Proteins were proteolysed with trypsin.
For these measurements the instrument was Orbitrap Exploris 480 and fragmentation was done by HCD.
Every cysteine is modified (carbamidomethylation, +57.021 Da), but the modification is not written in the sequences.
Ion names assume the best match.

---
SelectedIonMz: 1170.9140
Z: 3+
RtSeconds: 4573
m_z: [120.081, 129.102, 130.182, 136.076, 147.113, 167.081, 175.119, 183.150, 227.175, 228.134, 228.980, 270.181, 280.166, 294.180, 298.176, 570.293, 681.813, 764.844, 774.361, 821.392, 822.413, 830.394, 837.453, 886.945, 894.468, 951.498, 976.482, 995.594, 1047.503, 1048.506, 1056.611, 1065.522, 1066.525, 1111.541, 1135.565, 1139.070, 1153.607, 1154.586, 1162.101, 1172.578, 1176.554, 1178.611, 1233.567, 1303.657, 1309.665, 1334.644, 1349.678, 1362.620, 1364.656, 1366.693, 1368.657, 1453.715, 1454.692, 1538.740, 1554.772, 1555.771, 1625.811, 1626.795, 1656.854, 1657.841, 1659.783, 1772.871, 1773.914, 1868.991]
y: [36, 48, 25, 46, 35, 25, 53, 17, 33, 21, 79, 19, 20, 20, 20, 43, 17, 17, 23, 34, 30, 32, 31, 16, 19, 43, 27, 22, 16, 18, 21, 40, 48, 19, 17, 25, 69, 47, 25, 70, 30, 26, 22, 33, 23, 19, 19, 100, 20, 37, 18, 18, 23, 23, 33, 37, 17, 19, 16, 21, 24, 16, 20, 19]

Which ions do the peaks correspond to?
y1 at 147.113, y2 at 294.180, y4 at 570.293, y7 at 837.453, y8 at 894.468, y9 at 951.498, y10 at 1065.522, y11 at 1178.611, y12 at 1309.665, y13 at 1366.693, y14 at 1453.715, y15 at 1554.772, y16 at 1625.811, b8 at 976.482, b9 at 1047.503, b10 at 1176.554, b11 at 1233.567, b12 at 1362.620, b12(2+) at 681.813, b15 at 1659.783, b15(2+) at 830.394, b16 at 1772.871, b16(2+) at 886.945, y1-H2O at 129.102, y10-NH3 at 1048.506, y13-NH3 at 1349.678, b14-H2O(2+) at 764.844, b15-H2O(2+) at 821.392, internal-II at 227.175, internal-LN at 228.134, internal-PSI-H2O at 280.166, internal-PSI at 298.176, imm. F at 120.081, imm. Y at 136.076, y10 isotope at 1066.525, y15 isotope at 1555.771

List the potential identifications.
IEGYREDIAEGEPSIILATSGMLNGGPAVEFFK
Confidence in the match: strong, 90%

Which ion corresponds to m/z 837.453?
The peak at m/z 837.453 belongs to y7, i.e. the last 7 residues (PAVEFFK), charge 1+.

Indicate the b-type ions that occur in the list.
b8, b9, b10, b11, b12, b15 and b16.